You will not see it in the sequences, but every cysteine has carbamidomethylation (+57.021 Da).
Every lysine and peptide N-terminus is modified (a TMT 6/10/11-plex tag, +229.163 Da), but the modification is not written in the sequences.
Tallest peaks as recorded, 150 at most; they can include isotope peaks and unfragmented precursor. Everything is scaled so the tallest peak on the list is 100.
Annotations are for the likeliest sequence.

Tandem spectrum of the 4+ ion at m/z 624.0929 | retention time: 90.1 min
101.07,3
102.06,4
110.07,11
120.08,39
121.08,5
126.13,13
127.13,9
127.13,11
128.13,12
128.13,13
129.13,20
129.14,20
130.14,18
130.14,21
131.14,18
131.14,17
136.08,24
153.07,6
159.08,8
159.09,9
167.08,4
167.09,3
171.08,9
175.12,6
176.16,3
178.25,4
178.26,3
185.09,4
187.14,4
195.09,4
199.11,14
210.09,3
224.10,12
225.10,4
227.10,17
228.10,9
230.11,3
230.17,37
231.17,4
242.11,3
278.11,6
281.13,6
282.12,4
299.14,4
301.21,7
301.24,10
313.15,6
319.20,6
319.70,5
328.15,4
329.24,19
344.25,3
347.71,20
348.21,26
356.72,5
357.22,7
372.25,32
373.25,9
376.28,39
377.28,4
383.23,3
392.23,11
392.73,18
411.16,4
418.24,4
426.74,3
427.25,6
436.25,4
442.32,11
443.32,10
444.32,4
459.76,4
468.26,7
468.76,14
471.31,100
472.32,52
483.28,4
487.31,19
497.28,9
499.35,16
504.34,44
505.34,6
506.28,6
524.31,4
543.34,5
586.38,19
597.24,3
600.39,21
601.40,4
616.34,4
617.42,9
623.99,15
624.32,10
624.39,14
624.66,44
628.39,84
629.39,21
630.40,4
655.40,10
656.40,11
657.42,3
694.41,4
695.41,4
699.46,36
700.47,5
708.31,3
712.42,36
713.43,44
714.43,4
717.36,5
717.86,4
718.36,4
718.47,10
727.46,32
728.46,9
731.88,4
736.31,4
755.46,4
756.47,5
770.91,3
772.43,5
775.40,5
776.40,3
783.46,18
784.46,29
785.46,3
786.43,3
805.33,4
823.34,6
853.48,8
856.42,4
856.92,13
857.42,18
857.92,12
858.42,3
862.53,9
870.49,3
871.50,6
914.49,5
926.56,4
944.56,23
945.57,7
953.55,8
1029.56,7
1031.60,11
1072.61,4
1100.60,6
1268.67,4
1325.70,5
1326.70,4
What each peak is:
  101.07 imm. Q
  102.06 imm. E
  110.07 imm. H
  126.13 reporter
  127.13 reporter
  127.13 reporter
  128.13 reporter
  128.13 reporter
  129.13 reporter
  129.14 reporter
  130.14 reporter
  130.14 reporter
  131.14 reporter
  131.14 reporter
  159.09 imm. W
  230.17 whole tag
  231.17 whole tag isotope
  282.12 GHS internal
  301.24 a1
  328.15 PET internal
  329.24 b1
  376.28 y1
  377.28 y1 isotope
  411.16 EGHS internal
  442.32 b2
  487.31 y2-NH3
  499.35 b3
  504.34 y2
  505.34 y2 isotope
  600.39 y3-NH3
  601.40 y3-NH3 isotope
  617.42 y3
  628.39 b4
  629.39 b4 isotope
  630.40 b4 2nd isotope
  699.46 a5
  700.47 a5 isotope
  718.47 y4
  727.46 b5
  728.46 b5 isotope
  731.88 b11++
  736.31 PEWEGH internal
  770.91 y11++
  775.40 b12++
  926.56 y6-H2O
  944.56 y6
  945.57 y6 isotope
  953.55 b7
  1031.60 y7
  1268.67 b9
  1325.70 b10
  1326.70 b10 isotope
Matches:
  VIGEVPEWEGHSPETLQK 0.99
Mods: only the fixed ones; Molecular formula: C107[13C]8H179N25[15N]2O34; Monoisotopic mass: 2492.3317 Da; Backbone bonds with an ion: 14 of 17; Protein: Rifampin ADP-ribosylating transferase (Dhaf_2644, B8FW58); Residues whose order the peaks leave open: P6-E7, W8-E9, P13-E14

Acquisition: Derived from Desulfitobacterium hafniense DCB-2. Experimental condition: strain: DCB-2; material: cells; extract: OFF-Gel peptide fraction; fraction: 02. Proteins were subjected to digestion with trypsin. Instrument: Orbitrap Fusion Lumos; fragmentation: HCD.